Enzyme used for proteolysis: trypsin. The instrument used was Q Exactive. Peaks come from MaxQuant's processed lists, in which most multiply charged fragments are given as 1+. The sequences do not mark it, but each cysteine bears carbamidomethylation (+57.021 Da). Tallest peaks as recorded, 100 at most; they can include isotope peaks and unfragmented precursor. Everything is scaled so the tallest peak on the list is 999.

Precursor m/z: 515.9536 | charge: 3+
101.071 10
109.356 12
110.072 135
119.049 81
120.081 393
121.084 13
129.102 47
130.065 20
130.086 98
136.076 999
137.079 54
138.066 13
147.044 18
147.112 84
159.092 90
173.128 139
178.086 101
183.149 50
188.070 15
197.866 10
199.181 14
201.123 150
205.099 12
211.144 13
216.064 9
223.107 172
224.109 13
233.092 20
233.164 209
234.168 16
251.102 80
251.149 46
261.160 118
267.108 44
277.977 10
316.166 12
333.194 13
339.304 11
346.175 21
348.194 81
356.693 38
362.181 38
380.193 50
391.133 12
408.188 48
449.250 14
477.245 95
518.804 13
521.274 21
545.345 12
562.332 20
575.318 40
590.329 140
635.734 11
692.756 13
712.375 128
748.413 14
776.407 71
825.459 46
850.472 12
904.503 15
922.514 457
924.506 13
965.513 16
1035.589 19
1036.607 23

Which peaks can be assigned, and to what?
147.112: y1 | 333.194: y2 | 575.318: y4 | 712.375: y5 | 356.693: y5++ | 825.459: y6 | 922.514: y7 | 1035.589: y8 | 251.102: b2 | 129.102: y1-H2O | 130.086: y1-NH3 | 316.166: y2-NH3 | 904.503: y7-H2O | 233.092: b2-H2O | 346.175: b3-H2O | 223.107: a2 | 173.128: internal SL-CO | 183.149: internal LP-CO | 201.123: internal SL | 211.144: internal LP | 233.164: internal LF-CO | 251.149: internal LH | 261.160: internal LF | 267.108: internal HE | 348.194: internal SLF | 362.181: internal LHE-H2O | 380.193: internal LHE | 477.245: internal PLHE | 590.329: internal PLHEL | 776.407: internal PLHELW | 110.072: immonium H | 120.081: immonium F | 136.076: immonium Y | 159.092: immonium W | 121.084: immonium F isotope | 137.079: immonium Y isotope | 224.109: a2 isotope | 234.168: internal LF-CO isotope

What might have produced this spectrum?
YSLFLPLHELWK, probability 0.99

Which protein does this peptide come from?
Ribonuclease P protein subunit p29 (POP4, O95707), residues 96 to 107.